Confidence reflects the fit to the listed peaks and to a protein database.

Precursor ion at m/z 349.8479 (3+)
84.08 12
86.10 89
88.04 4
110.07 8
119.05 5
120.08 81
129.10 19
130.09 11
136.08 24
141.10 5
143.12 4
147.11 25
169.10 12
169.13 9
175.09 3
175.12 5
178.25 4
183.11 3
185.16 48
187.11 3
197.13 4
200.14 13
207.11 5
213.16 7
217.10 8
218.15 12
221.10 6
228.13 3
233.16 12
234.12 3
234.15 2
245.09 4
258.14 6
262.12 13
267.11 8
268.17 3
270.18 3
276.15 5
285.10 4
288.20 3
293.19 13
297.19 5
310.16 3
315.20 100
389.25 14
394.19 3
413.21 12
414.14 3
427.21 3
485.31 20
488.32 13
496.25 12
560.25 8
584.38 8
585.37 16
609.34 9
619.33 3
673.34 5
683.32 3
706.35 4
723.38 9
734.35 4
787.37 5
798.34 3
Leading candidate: LFNIM(ox)HEK
Estimated confidence: secure, 99%
Could also be: none
Mods: oxidation on M5
Formula: C47H74N12O13S
Calculated monoisotopic mass: 1046.5219 Da
Error: -0.0 ppm
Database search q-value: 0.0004
Residues whose order the peaks leave open: L1-F2
Peak identities:
86.10,imm(L/I)
120.08,imm(F)
147.11,y1
129.10,y1-H2O
233.16,a2
496.25,y4-CH4SO
413.21,y3
84.08,imm(K-NH3)
130.09,y1-NH3
609.34,y5-CH4SO
723.38,y6-CH4SO
560.25,y4
110.07,imm(H)
258.14,y2-H2O
673.34,y5
787.37,y6
207.11,y3^2+
276.15,y2
414.14,internal-M(ox)HE
394.19,y6^2+

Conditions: Enzymatic digestion was performed using trypsin. Fragmentation was carried out by HCD.